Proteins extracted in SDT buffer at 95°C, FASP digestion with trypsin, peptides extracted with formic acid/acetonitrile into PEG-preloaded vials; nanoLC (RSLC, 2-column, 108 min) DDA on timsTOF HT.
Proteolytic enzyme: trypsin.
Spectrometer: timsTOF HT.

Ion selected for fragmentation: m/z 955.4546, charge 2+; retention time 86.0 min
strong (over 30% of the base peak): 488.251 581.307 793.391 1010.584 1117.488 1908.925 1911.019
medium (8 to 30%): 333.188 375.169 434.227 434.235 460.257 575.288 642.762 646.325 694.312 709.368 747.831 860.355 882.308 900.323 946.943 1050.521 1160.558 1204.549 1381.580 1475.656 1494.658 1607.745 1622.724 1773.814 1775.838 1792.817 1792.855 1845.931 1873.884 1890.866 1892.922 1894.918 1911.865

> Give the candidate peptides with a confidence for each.
M[+15.9949]INISAFGSIC[+47.9847]QFTASR, 90%

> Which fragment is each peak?
333.19 (y_3), 375.17 (b_3), 434.24 (y_4), 460.26 (a_4), 488.25 (b_4), 575.29 (b_5), 581.31 (y_5), 646.33 (b_6), 709.37 (y_6), 793.39 (b_7), 860.36 (y_7), 946.94 (precursor-NH3++), 1050.52 (b_10), 1117.49 (y_10)

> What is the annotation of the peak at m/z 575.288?
The ion b_5 accounts for m/z 575.288: the first 5 residues (MINIS), charge 1+.

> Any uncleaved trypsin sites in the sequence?
It has none.

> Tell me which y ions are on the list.
y3, y4, y5, y6, y7 and y10.